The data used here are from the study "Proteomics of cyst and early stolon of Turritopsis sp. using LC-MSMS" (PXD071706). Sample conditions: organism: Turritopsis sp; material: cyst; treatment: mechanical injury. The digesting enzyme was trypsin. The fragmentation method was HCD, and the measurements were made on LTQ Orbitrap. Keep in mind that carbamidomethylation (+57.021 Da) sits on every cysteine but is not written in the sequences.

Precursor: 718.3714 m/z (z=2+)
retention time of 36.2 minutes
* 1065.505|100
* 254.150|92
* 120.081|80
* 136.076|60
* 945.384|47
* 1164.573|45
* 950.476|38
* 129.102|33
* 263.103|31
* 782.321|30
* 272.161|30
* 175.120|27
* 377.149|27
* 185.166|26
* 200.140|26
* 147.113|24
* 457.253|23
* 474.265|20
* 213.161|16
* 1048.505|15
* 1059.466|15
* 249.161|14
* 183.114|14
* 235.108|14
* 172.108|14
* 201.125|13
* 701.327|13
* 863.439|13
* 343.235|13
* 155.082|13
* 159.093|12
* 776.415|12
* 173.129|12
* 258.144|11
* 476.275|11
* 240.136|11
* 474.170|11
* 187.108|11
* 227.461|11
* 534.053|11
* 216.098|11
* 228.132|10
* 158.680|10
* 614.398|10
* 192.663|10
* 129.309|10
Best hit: ASLVDSSNSVTDIK
Certainty: secure, 99%
Chemical formula: C59H102N16O25
Mass error: +5.6 ppm
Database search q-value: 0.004
Fragment matches:
- 129.102: y1-H2O
- 147.113: y1
- 254.150: b3-H2O
- 272.161: b3
- 476.275: y4
- 776.415: y7
- 863.439: y8
- 950.476: y9
- 1065.505: y10
- 1164.573: y11